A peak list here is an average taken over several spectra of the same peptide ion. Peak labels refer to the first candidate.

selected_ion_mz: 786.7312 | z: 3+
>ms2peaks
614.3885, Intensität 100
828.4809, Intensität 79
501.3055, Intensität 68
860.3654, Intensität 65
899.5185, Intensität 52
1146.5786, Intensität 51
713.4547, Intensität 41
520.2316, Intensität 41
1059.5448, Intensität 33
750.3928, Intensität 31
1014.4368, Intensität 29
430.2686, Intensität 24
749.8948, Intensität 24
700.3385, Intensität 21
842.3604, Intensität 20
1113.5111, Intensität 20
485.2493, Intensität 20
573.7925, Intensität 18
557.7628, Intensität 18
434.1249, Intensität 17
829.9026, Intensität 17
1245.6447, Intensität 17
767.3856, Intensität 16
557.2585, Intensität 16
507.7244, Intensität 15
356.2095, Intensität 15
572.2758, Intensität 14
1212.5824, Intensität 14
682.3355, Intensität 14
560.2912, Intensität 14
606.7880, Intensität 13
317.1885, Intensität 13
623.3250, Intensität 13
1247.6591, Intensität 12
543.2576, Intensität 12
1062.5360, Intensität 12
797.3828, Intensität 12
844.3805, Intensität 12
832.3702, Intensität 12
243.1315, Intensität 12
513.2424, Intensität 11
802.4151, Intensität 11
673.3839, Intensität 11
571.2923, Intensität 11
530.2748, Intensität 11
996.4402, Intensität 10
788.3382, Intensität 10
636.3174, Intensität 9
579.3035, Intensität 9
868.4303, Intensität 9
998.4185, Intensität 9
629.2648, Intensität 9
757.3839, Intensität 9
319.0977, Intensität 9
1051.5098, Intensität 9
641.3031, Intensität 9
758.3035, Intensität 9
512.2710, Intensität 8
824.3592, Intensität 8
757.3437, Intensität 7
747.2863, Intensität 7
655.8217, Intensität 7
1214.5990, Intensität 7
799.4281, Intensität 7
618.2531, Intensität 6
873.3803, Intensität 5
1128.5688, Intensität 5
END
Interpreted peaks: 317.1885 y3, 430.2686 y4, 501.3055 y5, 614.3885 y6, 713.4547 y7, 828.4809 y8, 899.5185 y9, 1059.5448 y10, 530.2748 y10²⁺, 1146.5786 y11, 573.7925 y11²⁺, 1245.6447 y12, 623.3250 y12²⁺, 749.8948 y15²⁺, 829.9026 y16²⁺, 243.1315 b2, 356.2095 b3, 485.2493 b4, 572.2758 b5, 700.3385 b6, 860.3654 b7, 1014.4368 b9, 1113.5111 b10, 1212.5824 b11, 1128.5688 y11-H2O, 682.3355 b6-H2O, 842.3604 b7-H2O, 996.4402 b9-H2O, 832.3702 a7, 319.0977 internal SC[+57.0215]A, 434.1249 internal SC[+57.0215]AD, 750.3928 y15²⁺ 13C
Likeliest peptide: ELLESQC[+57.0215]PGVVSC[+57.0215]ADVLALAAR
Assignment confidence: 99%
Modified residues: carbamidomethylation on C7 and carbamidomethylation on C13; Bonds covered: 17 of 21

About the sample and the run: Species of origin: Zea mays. The fragments were produced by CID.